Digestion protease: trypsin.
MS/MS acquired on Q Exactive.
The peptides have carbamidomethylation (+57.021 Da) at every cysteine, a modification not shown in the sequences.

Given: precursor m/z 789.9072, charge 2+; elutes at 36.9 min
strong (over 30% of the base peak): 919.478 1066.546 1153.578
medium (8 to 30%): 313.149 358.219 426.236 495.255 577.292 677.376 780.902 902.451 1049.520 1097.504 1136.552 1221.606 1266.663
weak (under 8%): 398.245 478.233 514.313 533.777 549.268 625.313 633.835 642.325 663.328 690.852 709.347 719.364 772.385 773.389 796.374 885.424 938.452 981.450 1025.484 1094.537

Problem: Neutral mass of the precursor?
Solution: Applying (m/z − 1.00728) × 2 yields 1577.800 Da.

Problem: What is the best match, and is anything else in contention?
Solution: [Formyl]-IGNLSFQNYRPNK, probability 90%

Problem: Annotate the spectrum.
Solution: 1153.578 = y9 | 1066.546 = y8 | 919.478 = y7 | 313.149 = b3 | 1266.663 = y10 | 1136.552 = y9-NH3 | 780.902 = precursor-H2O++ | 1221.606 = b10 | 426.236 = b4 | 1049.520 = y8-NH3 | 677.376 = y5 | 495.255 = b5-H2O | 577.292 = y9++ | 514.313 = y4 | 633.835 = y10++ | 533.777 = y8++ | 719.364 = y12++ | 642.325 = b6-H2O | 690.852 = y11++

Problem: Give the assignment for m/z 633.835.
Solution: m/z 633.835 represents y10++, namely the last 10 residues (LSFQNYRPNK), charge 2+.

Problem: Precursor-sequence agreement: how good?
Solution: Theoretical m/z 789.9048; mass error +3.0 ppm.

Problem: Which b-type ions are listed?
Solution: b3, b4 and b10.

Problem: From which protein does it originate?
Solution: Cytochrome f (petA, P56771), residues 132 to 144 (shared; other genes: 1).